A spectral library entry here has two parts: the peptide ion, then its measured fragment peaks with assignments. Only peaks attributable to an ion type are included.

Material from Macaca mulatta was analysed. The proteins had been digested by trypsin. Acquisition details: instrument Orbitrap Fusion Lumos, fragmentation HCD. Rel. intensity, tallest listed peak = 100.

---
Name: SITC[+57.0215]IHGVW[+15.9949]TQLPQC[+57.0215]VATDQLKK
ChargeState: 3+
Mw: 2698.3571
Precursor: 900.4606
peak_mz: [159.092,173.128,198.124,201.124,226.119,230.114,275.210,302.172,386.152,485.217,516.353,556.257,577.280,631.381,644.343,650.317,700.884,712.346,732.429,769.367,803.466,868.437,902.529,1062.565,1070.513,1153.550,1171.554,1190.611,1281.601,1287.675,1299.616,1412.701]
y: [5.7,26.3,4.7,6.6,14.9,8.5,6.4,4.2,9.4,7.6,8.1,4.9,4.2,6.6,37.6,6.4,6.9,8.1,8.4,7.3,24.2,19.3,14.3,22.1,18.6,10.7,9.6,6.5,10.3,100.0,29.2,33.4]
ion: ["immonium W","a2","internal-PQ-CO","b2","internal-PQ","internal-TQ","y2","b3","internal-PQC[+57.0215]","internal-PQC[+57.0215]V","y4","internal-PQC[+57.0215]VA","b10-H2O(2+)","y5","y11(2+)","b11(2+)","y12(2+)","b6","y6","b7","y7","b8","y8","y9","b9","b10-H2O","b10","y10","b11-H2O","y11","b11","b12"]
Match confidence: 90%